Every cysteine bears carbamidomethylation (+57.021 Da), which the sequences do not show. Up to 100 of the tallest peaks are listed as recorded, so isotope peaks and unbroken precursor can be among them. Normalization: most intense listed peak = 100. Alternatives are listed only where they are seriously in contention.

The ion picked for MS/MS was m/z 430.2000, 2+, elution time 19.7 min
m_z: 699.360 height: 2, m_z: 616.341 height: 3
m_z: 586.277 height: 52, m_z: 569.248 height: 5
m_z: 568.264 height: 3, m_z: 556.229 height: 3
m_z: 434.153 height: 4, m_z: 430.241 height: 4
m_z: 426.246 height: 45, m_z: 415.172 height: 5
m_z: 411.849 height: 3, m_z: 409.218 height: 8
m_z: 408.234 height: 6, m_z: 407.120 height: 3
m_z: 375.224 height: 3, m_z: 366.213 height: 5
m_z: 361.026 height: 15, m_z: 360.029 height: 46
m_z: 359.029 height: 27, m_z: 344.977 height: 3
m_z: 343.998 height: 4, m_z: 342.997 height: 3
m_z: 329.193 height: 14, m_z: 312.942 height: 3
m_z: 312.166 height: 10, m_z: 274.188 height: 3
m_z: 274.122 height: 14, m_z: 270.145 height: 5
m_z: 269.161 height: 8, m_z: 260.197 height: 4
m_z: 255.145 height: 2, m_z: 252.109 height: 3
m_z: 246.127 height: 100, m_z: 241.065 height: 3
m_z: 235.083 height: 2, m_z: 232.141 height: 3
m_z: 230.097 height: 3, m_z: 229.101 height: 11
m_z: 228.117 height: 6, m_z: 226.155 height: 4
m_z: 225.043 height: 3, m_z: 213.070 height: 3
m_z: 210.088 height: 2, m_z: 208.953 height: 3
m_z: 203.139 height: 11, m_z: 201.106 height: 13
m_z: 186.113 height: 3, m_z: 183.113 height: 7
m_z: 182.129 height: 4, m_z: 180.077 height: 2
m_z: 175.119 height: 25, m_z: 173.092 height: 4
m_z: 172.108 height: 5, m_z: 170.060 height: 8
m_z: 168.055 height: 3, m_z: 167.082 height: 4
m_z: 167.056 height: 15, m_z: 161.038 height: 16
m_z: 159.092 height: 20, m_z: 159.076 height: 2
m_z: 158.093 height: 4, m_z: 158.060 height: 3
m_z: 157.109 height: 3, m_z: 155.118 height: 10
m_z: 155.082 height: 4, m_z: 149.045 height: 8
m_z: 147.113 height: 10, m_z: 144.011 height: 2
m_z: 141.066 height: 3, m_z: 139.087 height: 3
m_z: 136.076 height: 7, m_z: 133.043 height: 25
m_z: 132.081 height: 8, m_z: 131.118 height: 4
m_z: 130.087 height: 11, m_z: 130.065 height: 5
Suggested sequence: CICPPGR
Match confidence: 99%
Molecular formula: C34H58N12O10S2
Error: +1.6 ppm
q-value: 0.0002
Observed mass: 858.385 Da
Residues the ladder does not order: none
Assignments:
133.043 → a1
155.082 → PG internal
157.109 → y1-H2O
158.093 → y1-NH3
175.119 → y1
232.141 → y2
246.127 → a2
274.122 → b2
312.166 → y3-NH3
329.193 → y3
408.234 → y4-H2O
409.218 → y4-NH3
426.246 → y4
434.153 → b3
569.248 → y5-NH3
586.277 → y5
699.360 → y6

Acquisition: The sample derives from Equus caballus. Recorded for this sample: material: synovial fluid; health: healthy; collection: post mortem, abattoir; extract: ProteoMiner low-abundance protein enrichment, on-bead tryptic digest. Proteins were cut into peptides with trypsin. Tandem mass spectra were obtained on Q Exactive.